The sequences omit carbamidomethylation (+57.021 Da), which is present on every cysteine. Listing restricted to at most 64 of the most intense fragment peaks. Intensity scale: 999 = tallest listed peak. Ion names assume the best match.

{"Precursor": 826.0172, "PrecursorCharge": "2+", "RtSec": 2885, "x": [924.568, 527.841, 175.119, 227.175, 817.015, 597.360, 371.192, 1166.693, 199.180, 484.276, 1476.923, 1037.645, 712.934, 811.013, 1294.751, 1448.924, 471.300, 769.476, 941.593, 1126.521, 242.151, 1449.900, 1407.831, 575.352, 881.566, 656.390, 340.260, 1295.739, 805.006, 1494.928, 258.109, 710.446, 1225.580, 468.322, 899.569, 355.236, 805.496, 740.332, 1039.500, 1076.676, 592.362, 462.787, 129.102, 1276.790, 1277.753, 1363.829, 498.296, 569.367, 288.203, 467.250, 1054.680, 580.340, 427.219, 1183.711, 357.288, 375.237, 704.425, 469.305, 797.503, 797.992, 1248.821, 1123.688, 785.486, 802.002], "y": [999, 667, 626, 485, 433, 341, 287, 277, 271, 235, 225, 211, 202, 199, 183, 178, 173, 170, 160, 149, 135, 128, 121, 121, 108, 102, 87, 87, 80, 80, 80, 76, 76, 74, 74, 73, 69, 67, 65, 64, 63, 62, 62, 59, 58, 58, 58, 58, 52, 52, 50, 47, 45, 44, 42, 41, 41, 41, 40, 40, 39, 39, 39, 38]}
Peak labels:
* 175.119 = y1
* 288.203 = y2
* 375.237 = y3
* 575.352 = y5
* 941.593 = y8
* 471.300 = y8(2+)
* 1054.680 = y9
* 527.841 = y9(2+)
* 1183.711 = y10
* 592.362 = y10(2+)
* 656.390 = y11(2+)
* 712.934 = y12(2+)
* 769.476 = y13(2+)
* 227.175 = b2
* 340.260 = b3
* 468.322 = b4
* 597.360 = b5
* 710.446 = b6
* 1076.676 = b9
* 1276.790 = b11
* 1363.829 = b12
* 1476.923 = b13
* 924.568 = y8-NH3
* 462.787 = y8-NH3(2+)
* 1037.645 = y9-NH3
* 1166.693 = y10-NH3
* 1294.751 = y11-NH3
* 1407.831 = y12-NH3
* 704.425 = y12-NH3(2+)
* 580.340 = b5-NH3
* 199.180 = a2
* 569.367 = a5
* 1448.924 = a13
* 817.015 = parent-H2O(2+)
* 242.151 = internal LQ
* 258.109 = internal QE
* 355.236 = internal LLQ
* 371.192 = internal LQE
* 484.276 = internal LLQE
Best match: ILLQEIPIRSISLR
Chance of being right: 99%
Molecular formula: C75H135N21O20 | Theoretical neutral mass: 1650.0192 Da | Precursor mass error: +0.4 ppm | Backbone bonds with an ion: 10 of 13

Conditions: Sample conditions: run type: standard. Peptide fragmentation: HCD. No biological sample was used; the peptides were synthesised.